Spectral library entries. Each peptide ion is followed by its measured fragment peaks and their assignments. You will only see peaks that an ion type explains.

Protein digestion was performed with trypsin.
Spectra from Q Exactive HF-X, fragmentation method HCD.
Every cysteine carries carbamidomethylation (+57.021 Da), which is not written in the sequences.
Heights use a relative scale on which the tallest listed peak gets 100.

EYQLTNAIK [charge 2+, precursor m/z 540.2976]
101.07, 66 [imm(Q)]
129.10, 46 [y1-H2O]
130.09, 27 [y1-NH3]
136.08, 58 [imm(Y)]
147.11, 50 [y1]
260.20, 20 [y2]
265.12, 82 [a2]
275.11, 48 [b2-H2O]
287.14, 28 [int. TNA]
292.13, 23 [int. YQ]
331.24, 21 [y3]
385.24, 28 [y7-H2O++]
400.22, 28 [int. LTNA]
403.17, 86 [b3-H2O]
445.28, 30 [y4]
546.33, 100 [y5]
659.42, 94 [y6]
770.45, 44 [y7-NH3]
787.48, 40 [y7]
How sure: confident